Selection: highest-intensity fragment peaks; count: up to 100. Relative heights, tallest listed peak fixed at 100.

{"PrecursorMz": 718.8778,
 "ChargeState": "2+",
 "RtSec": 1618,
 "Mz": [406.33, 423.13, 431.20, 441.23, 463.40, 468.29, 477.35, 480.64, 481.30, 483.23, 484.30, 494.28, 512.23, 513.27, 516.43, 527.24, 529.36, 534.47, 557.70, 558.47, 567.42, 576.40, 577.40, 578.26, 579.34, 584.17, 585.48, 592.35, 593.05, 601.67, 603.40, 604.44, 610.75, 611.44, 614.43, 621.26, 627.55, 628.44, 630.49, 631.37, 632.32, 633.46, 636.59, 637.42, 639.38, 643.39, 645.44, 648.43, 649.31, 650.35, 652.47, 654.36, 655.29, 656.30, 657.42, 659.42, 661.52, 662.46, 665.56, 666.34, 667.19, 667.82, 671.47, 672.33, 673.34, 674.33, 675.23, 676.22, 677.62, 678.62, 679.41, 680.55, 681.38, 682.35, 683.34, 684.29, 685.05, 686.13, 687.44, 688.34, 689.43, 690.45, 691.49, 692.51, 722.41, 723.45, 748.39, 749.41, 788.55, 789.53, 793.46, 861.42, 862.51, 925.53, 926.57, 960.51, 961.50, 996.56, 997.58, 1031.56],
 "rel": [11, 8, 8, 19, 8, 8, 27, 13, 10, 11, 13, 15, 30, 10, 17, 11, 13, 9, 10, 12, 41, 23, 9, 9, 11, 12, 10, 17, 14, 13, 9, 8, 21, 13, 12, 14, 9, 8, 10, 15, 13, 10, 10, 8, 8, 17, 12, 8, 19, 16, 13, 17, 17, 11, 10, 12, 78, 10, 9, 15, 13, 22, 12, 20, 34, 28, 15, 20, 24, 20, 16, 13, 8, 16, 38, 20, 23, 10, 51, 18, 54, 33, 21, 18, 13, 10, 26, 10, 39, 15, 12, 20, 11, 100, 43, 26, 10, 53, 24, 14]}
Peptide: DTSHAHVLVATSAK
Posterior probability: 0.99
Theoretical neutral mass: 1435.7419 Da | Precursor mass error: -0.6 ppm | Matched intensity: 41% | Precursor neutral mass: 1435.741 Da
Fragment assignments: y4 406.33; b8++ 431.20; b4 441.23; y9++ 463.40; y5 477.35; b5 512.23; b5 13C 513.27; y11++ 567.42; y6 576.40; y6 13C 577.40; a6 621.26; b6 649.31; y13++ 661.52; y7 689.43; b7 748.39; b7 13C 749.41; y8 788.55; y8 13C 789.53; b8 861.42; b8 13C 862.51; y9 925.53; y9 13C 926.57; b9 960.51; b9 13C 961.50; y10 996.56; y10 13C 997.58; b10 1031.56

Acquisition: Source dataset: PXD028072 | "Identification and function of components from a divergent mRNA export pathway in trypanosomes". The sample comes from Trypanosoma cruzi Dm28c. The sample: strain: Dm28c; treatment: pull-down bait TcSub2. Digest: trypsin. Instrument: LTQ Orbitrap XL ETD. Fragment tolerance: 0.5 m/z.